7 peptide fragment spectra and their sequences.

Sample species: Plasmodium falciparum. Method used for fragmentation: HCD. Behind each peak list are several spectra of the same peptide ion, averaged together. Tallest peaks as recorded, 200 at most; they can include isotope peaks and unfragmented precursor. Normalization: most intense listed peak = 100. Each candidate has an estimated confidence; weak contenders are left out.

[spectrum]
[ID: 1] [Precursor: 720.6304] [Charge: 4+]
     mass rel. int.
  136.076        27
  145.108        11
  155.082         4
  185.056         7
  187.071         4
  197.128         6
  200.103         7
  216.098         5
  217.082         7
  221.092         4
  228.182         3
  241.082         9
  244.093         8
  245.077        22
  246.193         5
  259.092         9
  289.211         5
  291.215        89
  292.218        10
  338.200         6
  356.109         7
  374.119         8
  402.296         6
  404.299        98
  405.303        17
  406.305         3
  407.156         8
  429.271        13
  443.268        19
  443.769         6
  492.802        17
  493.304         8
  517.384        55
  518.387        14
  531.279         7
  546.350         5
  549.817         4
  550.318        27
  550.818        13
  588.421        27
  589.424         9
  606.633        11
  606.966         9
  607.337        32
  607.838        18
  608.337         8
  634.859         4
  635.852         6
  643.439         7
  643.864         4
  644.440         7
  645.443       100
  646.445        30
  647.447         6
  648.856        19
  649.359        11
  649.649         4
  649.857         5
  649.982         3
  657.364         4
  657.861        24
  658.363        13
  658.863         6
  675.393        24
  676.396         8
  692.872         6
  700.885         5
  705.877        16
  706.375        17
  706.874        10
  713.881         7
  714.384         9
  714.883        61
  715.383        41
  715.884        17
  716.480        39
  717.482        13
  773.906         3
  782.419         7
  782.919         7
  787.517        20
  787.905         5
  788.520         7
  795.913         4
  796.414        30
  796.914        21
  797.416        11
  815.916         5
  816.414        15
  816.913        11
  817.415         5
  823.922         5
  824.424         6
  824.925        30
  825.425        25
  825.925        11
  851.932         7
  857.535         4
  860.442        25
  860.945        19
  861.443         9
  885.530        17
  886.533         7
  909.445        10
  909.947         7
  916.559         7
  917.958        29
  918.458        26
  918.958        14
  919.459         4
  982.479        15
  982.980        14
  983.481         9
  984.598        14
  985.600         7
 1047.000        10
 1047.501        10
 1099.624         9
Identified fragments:
| m/z | ion |
|---|---|
| 136.076 | immonium Y |
| 145.108 | whole tag |
| 187.071 | internal AD |
| 200.103 | internal AAG |
| 216.098 | internal NT |
| 217.082 | internal DE-CO |
| 221.092 | internal YG |
| 241.082 | internal EE-H2O |
| 244.093 | internal GAD |
| 245.077 | internal DE |
| 259.092 | internal EE |
| 291.215 | y1 |
| 292.218 | y1 M+1 |
| 338.200 | b3(2+) |
| 356.109 | internal DEE-H2O |
| 374.119 | internal DEE |
| 404.299 | y2 |
| 405.303 | y2 M+1 |
| 406.305 | y2 M+2 |
| 407.156 | internal YGAD |
| 443.268 | b5(2+) |
| 443.769 | b5(2+) M+1 |
| 492.802 | b6(2+) |
| 493.304 | b6(2+) M+1 |
| 517.384 | y3 |
| 518.387 | y3 M+1 |
| 546.350 | b2 |
| 550.318 | b7(2+) |
| 550.818 | b7(2+) M+1 |
| 588.421 | y4 |
| 589.424 | y4 M+1 |
| 607.337 | b8(2+) |
| 607.838 | b8(2+) M+1 |
| 608.337 | b8(2+) M+2 |
| 645.443 | y5 |
| 646.445 | y5 M+1 |
| 647.447 | y5 M+2 |
| 648.856 | b9-H2O(2+) |
| 649.359 | b9-H2O(2+) M+1 |
| 649.857 | b9-H2O(2+) M+2 |
| 657.861 | b9(2+) |
| 658.363 | b9(2+) M+1 |
| 658.863 | b9(2+) M+2 |
| 675.393 | b3 |
| 676.396 | b3 M+1 |
| 705.877 | b10-H2O(2+) |
| 706.375 | b10-NH3(2+) |
| 706.874 | b10-NH3(2+) M+1 |
| 714.883 | b10(2+) |
| 715.383 | b10(2+) M+1 |
| 715.884 | b10(2+) M+2 |
| 716.480 | y6 |
| 717.482 | y6 M+1 |
| 787.517 | y7 |
| 787.905 | b11-NH3(2+) |
| 788.520 | y7 M+1 |
| 796.414 | b11(2+) |
| 796.914 | b11(2+) M+1 |
| 797.416 | b11(2+) M+2 |
| 815.916 | b12-H2O(2+) |
| 816.414 | b12-NH3(2+) |
| 816.913 | b12-NH3(2+) M+1 |
| 817.415 | b12-NH3(2+) M+2 |
| 824.925 | b12(2+) |
| 825.425 | b12(2+) M+1 |
| 825.925 | b12(2+) M+2 |
| 851.932 | b13-NH3(2+) |
| 857.535 | a5 |
| 860.442 | b13(2+) |
| 860.945 | b13(2+) M+1 |
| 861.443 | b13(2+) M+2 |
| 885.530 | b5 |
| 886.533 | b5 M+1 |
| 909.445 | b14-NH3(2+) |
| 909.947 | b14-NH3(2+) M+1 |
| 916.559 | y8 |
| 917.958 | b14(2+) |
| 918.458 | b14(2+) M+1 |
| 918.958 | b14(2+) M+2 |
| 919.459 | b14(2+) M+3 |
| 982.479 | b15(2+) |
| 982.980 | b15(2+) M+1 |
| 983.481 | b15(2+) M+2 |
| 984.598 | b6 |
| 985.600 | b6 M+1 |
| 1047.000 | b16(2+) |
| 1047.501 | b16(2+) M+1 |
| 1099.624 | b7 |
Match: (itraq4)-EK(itraq4)EPIVDNTNYGADEEAAGALLK(itraq4) - 0.95

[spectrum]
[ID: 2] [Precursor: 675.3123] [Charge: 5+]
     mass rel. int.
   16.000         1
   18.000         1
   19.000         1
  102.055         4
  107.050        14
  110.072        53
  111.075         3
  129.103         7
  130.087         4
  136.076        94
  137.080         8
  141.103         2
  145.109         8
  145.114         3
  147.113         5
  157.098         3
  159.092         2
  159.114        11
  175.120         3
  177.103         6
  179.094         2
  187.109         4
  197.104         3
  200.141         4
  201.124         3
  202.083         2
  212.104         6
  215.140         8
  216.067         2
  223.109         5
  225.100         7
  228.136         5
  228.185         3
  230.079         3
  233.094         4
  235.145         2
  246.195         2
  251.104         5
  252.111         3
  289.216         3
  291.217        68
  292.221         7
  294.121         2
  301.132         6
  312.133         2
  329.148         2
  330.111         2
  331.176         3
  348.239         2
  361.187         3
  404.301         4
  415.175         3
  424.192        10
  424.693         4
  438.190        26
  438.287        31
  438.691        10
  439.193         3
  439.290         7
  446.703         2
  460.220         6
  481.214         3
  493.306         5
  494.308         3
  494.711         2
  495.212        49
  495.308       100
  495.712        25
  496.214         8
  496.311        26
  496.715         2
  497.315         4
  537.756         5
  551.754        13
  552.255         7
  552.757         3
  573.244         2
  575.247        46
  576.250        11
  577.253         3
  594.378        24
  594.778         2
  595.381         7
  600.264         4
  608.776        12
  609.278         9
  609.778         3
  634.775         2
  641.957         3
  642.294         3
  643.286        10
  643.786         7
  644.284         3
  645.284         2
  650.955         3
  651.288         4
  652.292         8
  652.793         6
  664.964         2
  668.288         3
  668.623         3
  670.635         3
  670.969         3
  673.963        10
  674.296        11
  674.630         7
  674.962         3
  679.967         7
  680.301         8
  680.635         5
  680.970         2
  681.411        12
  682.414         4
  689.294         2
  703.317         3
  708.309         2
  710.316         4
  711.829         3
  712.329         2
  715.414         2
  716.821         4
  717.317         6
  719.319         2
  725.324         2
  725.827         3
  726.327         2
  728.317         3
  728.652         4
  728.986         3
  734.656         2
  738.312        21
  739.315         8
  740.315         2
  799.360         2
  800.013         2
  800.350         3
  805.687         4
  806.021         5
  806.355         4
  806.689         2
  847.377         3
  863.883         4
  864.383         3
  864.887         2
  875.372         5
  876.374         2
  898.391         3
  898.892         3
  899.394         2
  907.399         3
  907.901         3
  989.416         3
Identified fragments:
| m/z | ion |
|---|---|
| 102.055 | immonium E |
| 110.072 | immonium H |
| 111.075 | immonium H M+1 |
| 129.103 | internal VG-CO |
| 136.076 | immonium Y |
| 137.080 | immonium Y M+1 |
| 145.109 | whole tag |
| 157.098 | internal VG |
| 159.114 | internal SV-CO |
| 187.109 | internal SV |
| 197.104 | internal SH-CO |
| 200.141 | internal NL-CO |
| 202.083 | internal NS |
| 223.109 | internal SY-CO |
| 225.100 | internal SH |
| 228.136 | internal NL |
| 230.079 | internal DN |
| 233.094 | internal SY-H2O |
| 251.104 | internal SY |
| 252.111 | internal HN |
| 291.217 | y1 |
| 292.221 | y1 M+1 |
| 294.121 | internal SHS-H2O |
| 301.132 | internal YH |
| 312.133 | internal SHS |
| 329.148 | internal VDN |
| 331.176 | b2 |
| 415.175 | internal YHN |
| 424.192 | internal FFE |
| 438.190 | b6(2+) |
| 438.287 | y2 |
| 438.691 | b6(2+) M+1 |
| 439.193 | b6(2+) M+2 |
| 439.290 | y2 M+1 |
| 460.220 | b3 |
| 495.212 | b7(2+) |
| 495.308 | y3 |
| 495.712 | b7(2+) M+1 |
| 496.214 | b7(2+) M+2 |
| 496.311 | y3 M+1 |
| 496.715 | b7(2+) M+3 |
| 497.315 | y3 M+2 |
| 551.754 | b8(2+) |
| 552.255 | b8(2+) M+1 |
| 552.757 | b8(2+) M+2 |
| 575.247 | b4 |
| 576.250 | b4 M+1 |
| 577.253 | b4 M+2 |
| 594.378 | y4 |
| 595.381 | y4 M+1 |
| 600.264 | b9-NH3(2+) |
| 608.776 | b9(2+) |
| 609.278 | y24(5+) |
| 643.286 | b10-H2O(2+) |
| 643.786 | b10-H2O(2+) M+1 |
| 644.284 | b10-H2O(2+) M+2 |
| 650.955 | b15(3+) |
| 651.288 | b15(3+) M+1 |
| 652.292 | b10(2+) |
| 652.793 | b10(2+) M+1 |
| 679.967 | b16(3+) |
| 680.301 | b16(3+) M+1 |
| 680.635 | b16(3+) M+2 |
| 680.970 | b16(3+) M+3 |
| 681.411 | y5 |
| 682.414 | y5 M+1 |
| 710.316 | a5 |
| 716.821 | b11-H2O(2+) |
| 717.317 | b11-NH3(2+) |
| 725.827 | b11(2+) |
| 726.327 | b11(2+) M+1 |
| 738.312 | b5 |
| 739.315 | b5 M+1 |
| 740.315 | b5 M+2 |
| 799.360 | b12(2+) |
| 805.687 | b19(3+) |
| 806.021 | b19(3+) M+1 |
| 806.355 | b19(3+) M+2 |
| 806.689 | b19(3+) M+3 |
| 847.377 | a6 |
| 863.883 | b13(2+) |
| 864.383 | b13(2+) M+1 |
| 864.887 | b13(2+) M+2 |
| 875.372 | b6 |
| 876.374 | b6 M+1 |
| 898.391 | b14-H2O(2+) |
| 898.892 | b14-H2O(2+) M+1 |
| 899.394 | b14-H2O(2+) M+2 |
| 907.399 | b14(2+) |
| 907.901 | b14(2+) M+1 |
| 989.416 | b7 |
Match: (itraq4)-GEEDYHNLNSFFESHSYVDNYSVGFK(itraq4) - 0.99

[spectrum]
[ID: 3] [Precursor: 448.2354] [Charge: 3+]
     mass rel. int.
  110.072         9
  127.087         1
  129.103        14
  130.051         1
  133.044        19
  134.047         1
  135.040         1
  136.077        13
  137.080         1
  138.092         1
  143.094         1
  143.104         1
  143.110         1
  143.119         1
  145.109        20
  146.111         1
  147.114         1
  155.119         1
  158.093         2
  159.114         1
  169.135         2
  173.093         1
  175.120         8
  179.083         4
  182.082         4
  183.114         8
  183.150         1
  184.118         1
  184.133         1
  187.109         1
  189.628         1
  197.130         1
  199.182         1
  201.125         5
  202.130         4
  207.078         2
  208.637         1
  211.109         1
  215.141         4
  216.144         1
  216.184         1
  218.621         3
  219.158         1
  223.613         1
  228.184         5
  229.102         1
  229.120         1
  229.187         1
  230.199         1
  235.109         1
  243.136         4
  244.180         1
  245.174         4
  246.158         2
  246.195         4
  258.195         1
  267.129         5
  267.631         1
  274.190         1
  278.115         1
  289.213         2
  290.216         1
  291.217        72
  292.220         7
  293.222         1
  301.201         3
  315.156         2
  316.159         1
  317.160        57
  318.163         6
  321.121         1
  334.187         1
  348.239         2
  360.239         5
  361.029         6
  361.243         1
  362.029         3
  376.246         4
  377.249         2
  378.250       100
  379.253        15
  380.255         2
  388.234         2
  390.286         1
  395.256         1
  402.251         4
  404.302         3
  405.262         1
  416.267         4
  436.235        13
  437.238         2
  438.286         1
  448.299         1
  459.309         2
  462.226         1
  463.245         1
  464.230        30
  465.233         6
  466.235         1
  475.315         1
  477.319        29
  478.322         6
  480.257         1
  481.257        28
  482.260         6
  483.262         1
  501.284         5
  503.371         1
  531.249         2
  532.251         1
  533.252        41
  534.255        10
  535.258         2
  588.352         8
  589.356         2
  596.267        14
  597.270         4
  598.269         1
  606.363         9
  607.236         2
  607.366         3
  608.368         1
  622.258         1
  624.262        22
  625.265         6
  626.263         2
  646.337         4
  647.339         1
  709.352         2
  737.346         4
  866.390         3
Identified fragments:
| m/z | ion |
|---|---|
| 133.044 | immonium C(cam) |
| 134.047 | immonium C(cam) M+1 |
| 145.109 | whole tag |
| 146.111 | whole tag M+1 |
| 159.114 | internal VS-CO |
| 187.109 | internal VS |
| 189.628 | y2(2+) |
| 201.125 | internal EV-CO |
| 202.130 | b1 |
| 211.109 | internal EV-H2O |
| 215.141 | internal LE-CO |
| 216.144 | internal LE-CO M+1 |
| 229.120 | internal EV |
| 243.136 | internal LE |
| 274.190 | y1-NH3 |
| 291.217 | y1 |
| 292.220 | y1 M+1 |
| 293.222 | y1 M+2 |
| 317.160 | b2 |
| 318.163 | b2 M+1 |
| 360.239 | y2-H2O |
| 361.243 | y2-H2O M+1 |
| 378.250 | y2 |
| 379.253 | y2 M+1 |
| 380.255 | y2 M+2 |
| 436.235 | a3 |
| 437.238 | a3 M+1 |
| 459.309 | y3-H2O |
| 464.230 | b3 |
| 465.233 | b3 M+1 |
| 466.235 | b3 M+2 |
| 477.319 | y3 |
| 478.322 | y3 M+1 |
| 588.352 | y4-H2O |
| 589.356 | y4-H2O M+1 |
| 596.267 | a4 |
| 597.270 | a4 M+1 |
| 598.269 | a4 M+2 |
| 606.363 | y4 |
| 607.366 | y4 M+1 |
| 608.368 | y4 M+2 |
| 624.262 | b4 |
| 625.265 | b4 M+1 |
| 626.263 | b4 M+2 |
| 709.352 | a5 |
| 737.346 | b5 |
| 866.390 | b6 |
Match: (itraq4)-GDFC(cam)LEVSK(itraq4) - 0.99

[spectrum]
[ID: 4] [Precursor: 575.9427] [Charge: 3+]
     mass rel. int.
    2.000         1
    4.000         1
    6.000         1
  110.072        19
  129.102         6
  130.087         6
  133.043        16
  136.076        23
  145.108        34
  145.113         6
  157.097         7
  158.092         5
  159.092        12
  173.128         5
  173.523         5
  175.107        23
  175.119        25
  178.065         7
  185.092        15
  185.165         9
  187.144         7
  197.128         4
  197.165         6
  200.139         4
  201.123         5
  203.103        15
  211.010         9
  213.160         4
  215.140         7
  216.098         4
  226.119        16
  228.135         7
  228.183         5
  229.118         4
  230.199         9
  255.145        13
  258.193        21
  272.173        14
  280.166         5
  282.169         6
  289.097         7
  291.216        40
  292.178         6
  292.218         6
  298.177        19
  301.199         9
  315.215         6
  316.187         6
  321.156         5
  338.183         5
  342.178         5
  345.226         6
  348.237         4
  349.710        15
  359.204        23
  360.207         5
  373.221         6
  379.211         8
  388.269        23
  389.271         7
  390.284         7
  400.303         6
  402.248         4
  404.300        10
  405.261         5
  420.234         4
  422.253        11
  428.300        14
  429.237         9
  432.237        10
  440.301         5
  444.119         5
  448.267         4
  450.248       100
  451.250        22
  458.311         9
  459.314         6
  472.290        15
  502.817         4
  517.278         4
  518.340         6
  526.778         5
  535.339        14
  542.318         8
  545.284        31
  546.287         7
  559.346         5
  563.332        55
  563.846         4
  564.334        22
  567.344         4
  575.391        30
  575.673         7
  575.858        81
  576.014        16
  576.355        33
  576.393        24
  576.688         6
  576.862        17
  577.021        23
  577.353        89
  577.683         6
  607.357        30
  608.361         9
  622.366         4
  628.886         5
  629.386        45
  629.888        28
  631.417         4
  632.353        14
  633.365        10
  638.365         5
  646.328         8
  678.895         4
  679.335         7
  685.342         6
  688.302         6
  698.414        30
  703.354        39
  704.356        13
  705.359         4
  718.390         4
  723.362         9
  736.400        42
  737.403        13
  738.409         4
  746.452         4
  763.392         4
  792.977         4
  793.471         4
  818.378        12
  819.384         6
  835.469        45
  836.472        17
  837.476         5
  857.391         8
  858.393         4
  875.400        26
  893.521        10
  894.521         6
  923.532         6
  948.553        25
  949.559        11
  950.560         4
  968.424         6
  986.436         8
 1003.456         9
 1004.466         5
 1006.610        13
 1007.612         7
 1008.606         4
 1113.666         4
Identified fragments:
| m/z | ion |
|---|---|
| 133.043 | immonium C(cam) |
| 145.108 | whole tag |
| 158.092 | y1-NH3 |
| 159.092 | immonium W |
| 175.119 | y1 |
| 255.145 | y2-NH3 |
| 272.173 | y2 |
| 292.178 | b1 |
| 342.178 | y3-NH3 |
| 359.204 | y3 |
| 360.207 | y3 M+1 |
| 379.211 | b2 |
| 422.253 | a3 |
| 432.237 | b3-H2O |
| 450.248 | b3 |
| 451.250 | b3 M+1 |
| 535.339 | a4 |
| 545.284 | y4 |
| 546.287 | y4 M+1 |
| 563.332 | b4 |
| 564.334 | b4 M+1 |
| 646.328 | y5 |
| 685.342 | y6-H2O |
| 703.354 | y6 |
| 704.356 | y6 M+1 |
| 705.359 | y6 M+2 |
| 723.362 | b5 |
| 818.378 | y7 |
| 819.384 | y7 M+1 |
| 857.391 | y8-H2O |
| 858.393 | y8-H2O M+1 |
| 875.400 | y8 |
| 986.436 | y9-NH3 |
| 1003.456 | y9 |
| 1004.466 | y9 M+1 |
Match: (itraq4)-FSAIC(cam)QGDGTWSPR - 0.99

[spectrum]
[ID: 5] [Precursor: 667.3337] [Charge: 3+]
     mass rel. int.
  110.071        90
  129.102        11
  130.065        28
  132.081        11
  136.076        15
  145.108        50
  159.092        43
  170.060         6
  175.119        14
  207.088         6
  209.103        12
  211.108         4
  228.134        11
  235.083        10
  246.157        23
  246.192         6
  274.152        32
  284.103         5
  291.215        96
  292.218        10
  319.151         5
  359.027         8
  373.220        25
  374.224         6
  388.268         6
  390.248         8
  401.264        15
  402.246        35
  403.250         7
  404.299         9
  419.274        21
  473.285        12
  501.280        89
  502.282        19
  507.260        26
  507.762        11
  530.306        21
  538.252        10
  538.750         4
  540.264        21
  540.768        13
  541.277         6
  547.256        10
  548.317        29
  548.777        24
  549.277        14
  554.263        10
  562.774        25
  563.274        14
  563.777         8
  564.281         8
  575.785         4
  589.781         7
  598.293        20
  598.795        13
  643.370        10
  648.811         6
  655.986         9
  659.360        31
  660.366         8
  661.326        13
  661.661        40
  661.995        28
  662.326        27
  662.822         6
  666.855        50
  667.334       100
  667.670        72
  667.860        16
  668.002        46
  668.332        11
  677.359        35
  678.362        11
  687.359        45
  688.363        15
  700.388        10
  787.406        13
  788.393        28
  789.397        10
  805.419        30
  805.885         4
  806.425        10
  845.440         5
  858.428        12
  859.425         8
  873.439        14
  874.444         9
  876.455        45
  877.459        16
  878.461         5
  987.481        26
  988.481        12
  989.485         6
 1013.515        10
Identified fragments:
| m/z | ion |
|---|---|
| 110.071 | immonium H |
| 145.108 | whole tag |
| 159.092 | immonium W |
| 209.103 | internal HA |
| 228.134 | internal VQ |
| 246.157 | a1 |
| 274.152 | b1 |
| 291.215 | y1 |
| 292.218 | y1 M+1 |
| 373.220 | b2 |
| 374.224 | b2 M+1 |
| 401.264 | y2-H2O |
| 402.246 | y2-NH3 |
| 403.250 | y2-NH3 M+1 |
| 419.274 | y2 |
| 473.285 | a3 |
| 501.280 | b3 |
| 502.282 | b3 M+1 |
| 507.260 | y7(2+) |
| 507.762 | y7(2+) M+1 |
| 530.306 | y3-H2O |
| 548.317 | y3 |
| 554.263 | b7-NH3(2+) |
| 562.774 | b7(2+) |
| 563.274 | b7(2+) M+1 |
| 563.777 | b7(2+) M+2 |
| 564.281 | b7(2+) M+3 |
| 589.781 | b8-NH3(2+) |
| 598.293 | b8(2+) |
| 598.795 | b8(2+) M+1 |
| 648.811 | y9-NH3(2+) |
| 659.360 | a4 |
| 660.366 | a4 M+1 |
| 661.326 | p-H2O(3+) |
| 661.661 | p-NH3(3+) |
| 661.995 | p-NH3(3+) M+1 |
| 662.326 | p-NH3(3+) M+2 |
| 667.334 | p(3+) |
| 667.670 | p(3+) M+1 |
| 668.002 | p(3+) M+2 |
| 668.332 | p(3+) M+3 |
| 677.359 | y4 |
| 678.362 | y4 M+1 |
| 687.359 | b4 |
| 688.363 | b4 M+1 |
| 787.406 | y5-H2O |
| 788.393 | y5-NH3 |
| 789.397 | y5-NH3 M+1 |
| 805.419 | y5 |
| 805.885 | y11-NH3(2+) |
| 806.425 | y5 M+1 |
| 845.440 | a5 |
| 873.439 | b5 |
| 874.444 | b5 M+1 |
| 876.455 | y6 |
| 877.459 | y6 M+1 |
| 878.461 | y6 M+2 |
| 987.481 | b6 |
| 988.481 | b6 M+1 |
| 989.485 | b6 M+2 |
| 1013.515 | y7 |
Match: (itraq4)-EVQWWNHAQEEQK(itraq4) - 0.99

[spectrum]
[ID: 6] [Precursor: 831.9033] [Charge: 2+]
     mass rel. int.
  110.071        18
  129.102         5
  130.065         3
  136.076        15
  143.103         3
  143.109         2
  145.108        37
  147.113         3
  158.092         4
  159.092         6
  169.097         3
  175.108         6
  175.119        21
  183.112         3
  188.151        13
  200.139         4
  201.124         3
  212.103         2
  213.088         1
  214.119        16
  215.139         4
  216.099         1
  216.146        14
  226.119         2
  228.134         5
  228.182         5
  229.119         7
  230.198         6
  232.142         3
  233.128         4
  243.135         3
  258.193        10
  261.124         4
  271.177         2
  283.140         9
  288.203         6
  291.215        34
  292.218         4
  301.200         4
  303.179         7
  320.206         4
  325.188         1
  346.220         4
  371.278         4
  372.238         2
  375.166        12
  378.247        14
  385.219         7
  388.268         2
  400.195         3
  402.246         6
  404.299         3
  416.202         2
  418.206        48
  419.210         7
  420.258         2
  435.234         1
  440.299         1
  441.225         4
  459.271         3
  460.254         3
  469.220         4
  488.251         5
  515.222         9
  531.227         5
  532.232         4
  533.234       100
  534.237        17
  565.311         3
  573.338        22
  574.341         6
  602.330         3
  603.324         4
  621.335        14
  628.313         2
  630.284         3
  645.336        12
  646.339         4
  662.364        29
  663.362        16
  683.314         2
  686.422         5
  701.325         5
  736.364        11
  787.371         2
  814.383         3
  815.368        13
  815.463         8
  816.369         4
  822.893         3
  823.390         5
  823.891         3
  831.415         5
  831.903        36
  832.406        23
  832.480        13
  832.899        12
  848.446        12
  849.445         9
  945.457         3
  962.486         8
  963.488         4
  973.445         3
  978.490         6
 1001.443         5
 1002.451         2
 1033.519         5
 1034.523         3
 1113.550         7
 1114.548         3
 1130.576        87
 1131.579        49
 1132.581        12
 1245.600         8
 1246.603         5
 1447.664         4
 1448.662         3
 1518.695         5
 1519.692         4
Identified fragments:
| m/z | ion |
|---|---|
| 136.076 | immonium Y |
| 145.108 | whole tag |
| 158.092 | y1-NH3 |
| 159.092 | immonium W |
| 169.097 | internal PA |
| 175.119 | y1 |
| 188.151 | a1 |
| 200.139 | internal NL-CO |
| 213.088 | internal DP |
| 216.146 | b1 |
| 228.134 | internal NL |
| 233.128 | internal PY-CO |
| 261.124 | internal PY |
| 271.177 | y2-NH3 |
| 283.140 | internal PAN |
| 288.203 | y2 |
| 303.179 | b2 |
| 375.166 | internal PYN |
| 385.219 | y3-NH3 |
| 400.195 | b3-H2O |
| 402.246 | y3 |
| 418.206 | b3 |
| 419.210 | b3 M+1 |
| 469.220 | internal PANW |
| 488.251 | internal PYNL |
| 515.222 | b4-H2O |
| 533.234 | b4 |
| 534.237 | b4 M+1 |
| 565.311 | y4 |
| 630.284 | b5 |
| 645.336 | y5-NH3 |
| 646.339 | y5-NH3 M+1 |
| 662.364 | y5 |
| 663.362 | y5 M+1 |
| 683.314 | b6-H2O |
| 701.325 | b6 |
| 787.371 | a7 |
| 815.368 | b7 |
| 816.369 | b7 M+1 |
| 822.893 | p-H2O(2+) |
| 823.390 | p-NH3(2+) |
| 823.891 | p-NH3(2+) M+1 |
| 831.903 | p(2+) |
| 832.406 | p(2+) M+1 |
| 832.899 | p(2+) M+2 |
| 848.446 | y6 |
| 849.445 | y6 M+1 |
| 945.457 | y7-NH3 |
| 962.486 | y7 |
| 963.488 | y7 M+1 |
| 973.445 | a8 |
| 1001.443 | b8 |
| 1002.451 | b8 M+1 |
| 1033.519 | y8 |
| 1034.523 | y8 M+1 |
| 1113.550 | y9-NH3 |
| 1114.548 | y9-NH3 M+1 |
| 1130.576 | y9 |
| 1131.579 | y9 M+1 |
| 1132.581 | y9 M+2 |
| 1245.600 | y10 |
| 1246.603 | y10 M+1 |
| 1447.664 | y12 |
| 1448.662 | y12 M+1 |
Match: (itraq4)-ASDDPANWPYNLR - 0.99

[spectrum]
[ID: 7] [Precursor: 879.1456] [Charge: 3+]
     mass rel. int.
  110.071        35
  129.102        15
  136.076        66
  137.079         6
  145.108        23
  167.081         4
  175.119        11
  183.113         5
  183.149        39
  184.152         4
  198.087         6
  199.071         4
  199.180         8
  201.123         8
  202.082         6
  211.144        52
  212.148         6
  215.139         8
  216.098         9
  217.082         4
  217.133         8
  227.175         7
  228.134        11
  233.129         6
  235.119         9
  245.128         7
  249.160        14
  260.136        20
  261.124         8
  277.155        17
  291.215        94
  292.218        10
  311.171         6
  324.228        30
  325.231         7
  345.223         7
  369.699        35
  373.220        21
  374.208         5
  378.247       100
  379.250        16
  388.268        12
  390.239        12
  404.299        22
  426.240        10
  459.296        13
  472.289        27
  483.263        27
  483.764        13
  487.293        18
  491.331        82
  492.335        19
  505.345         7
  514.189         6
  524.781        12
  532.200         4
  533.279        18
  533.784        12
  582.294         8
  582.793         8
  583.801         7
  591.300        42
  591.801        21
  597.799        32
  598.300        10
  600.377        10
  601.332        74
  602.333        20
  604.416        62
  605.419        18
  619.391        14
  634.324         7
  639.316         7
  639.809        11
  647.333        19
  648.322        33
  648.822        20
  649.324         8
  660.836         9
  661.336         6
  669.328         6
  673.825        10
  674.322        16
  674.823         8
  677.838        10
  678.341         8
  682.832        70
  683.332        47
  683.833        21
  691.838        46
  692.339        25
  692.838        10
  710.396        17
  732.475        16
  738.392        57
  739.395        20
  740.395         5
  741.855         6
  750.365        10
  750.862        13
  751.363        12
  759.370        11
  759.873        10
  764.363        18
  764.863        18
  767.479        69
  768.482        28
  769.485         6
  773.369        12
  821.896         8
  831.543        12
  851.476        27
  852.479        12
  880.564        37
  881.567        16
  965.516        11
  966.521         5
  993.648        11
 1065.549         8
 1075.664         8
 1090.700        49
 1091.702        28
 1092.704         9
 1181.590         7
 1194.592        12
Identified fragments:
| m/z | ion |
|---|---|
| 110.071 | immonium H |
| 136.076 | immonium Y |
| 137.079 | immonium Y M+1 |
| 145.108 | whole tag |
| 183.113 | internal LS-H2O |
| 183.149 | internal PL-CO |
| 184.152 | internal PL-CO M+1 |
| 198.087 | internal NT-H2O |
| 199.071 | internal TD-H2O |
| 199.180 | internal LL-CO |
| 201.123 | internal LS |
| 202.082 | internal NS |
| 211.144 | internal PL |
| 212.148 | internal PL M+1 |
| 216.098 | internal NT |
| 217.082 | internal TD |
| 227.175 | internal LL |
| 228.134 | internal IN |
| 233.129 | internal YP-CO |
| 249.160 | internal LY-CO |
| 260.136 | b1 |
| 261.124 | internal YP |
| 277.155 | internal LY |
| 291.215 | y1 |
| 292.218 | y1 M+1 |
| 324.228 | internal PLL |
| 325.231 | internal PLL M+1 |
| 345.223 | a2 |
| 369.699 | b5(2+) |
| 373.220 | b2 |
| 374.208 | internal YPL |
| 378.247 | y2 |
| 379.250 | y2 M+1 |
| 390.239 | internal LLY |
| 426.240 | b6(2+) |
| 472.289 | b3 |
| 483.263 | b7(2+) |
| 483.764 | b7(2+) M+1 |
| 487.293 | internal YPLL |
| 491.331 | y3 |
| 492.335 | y3 M+1 |
| 524.781 | b8-H2O(2+) |
| 582.294 | b9-H2O(2+) |
| 582.793 | b9-H2O(2+) M+1 |
| 591.300 | b9(2+) |
| 591.801 | b9(2+) M+1 |
| 600.377 | internal PLLYL |
| 601.332 | b4 |
| 602.333 | b4 M+1 |
| 604.416 | y4 |
| 605.419 | y4 M+1 |
| 639.316 | b10-H2O(2+) |
| 639.809 | b10-NH3(2+) |
| 648.322 | b10(2+) |
| 648.822 | b10(2+) M+1 |
| 649.324 | b10(2+) M+2 |
| 682.832 | b11-H2O(2+) |
| 683.332 | b11-H2O(2+) M+1 |
| 683.833 | b11-H2O(2+) M+2 |
| 691.838 | b11(2+) |
| 692.339 | b11(2+) M+1 |
| 692.838 | b11(2+) M+2 |
| 710.396 | a5 |
| 738.392 | b5 |
| 739.395 | b5 M+1 |
| 740.395 | b5 M+2 |
| 764.363 | b12-H2O(2+) |
| 764.863 | b12-H2O(2+) M+1 |
| 767.479 | y5 |
| 768.482 | y5 M+1 |
| 769.485 | y5 M+2 |
| 773.369 | b12(2+) |
| 821.896 | b13(2+) |
| 851.476 | b6 |
| 852.479 | b6 M+1 |
| 965.516 | b7 |
| 966.521 | b7 M+1 |
| 993.648 | y7 |
| 1090.700 | y8 |
| 1091.702 | y8 M+1 |
| 1092.704 | y8 M+2 |
| 1181.590 | b9 |
Match: (itraq4)-DIVEHINTDNSYPLLYLLSK(itraq4) - 0.99
Source protein: Aspartyl aminopeptidase (M18AAP, Q8I2J3)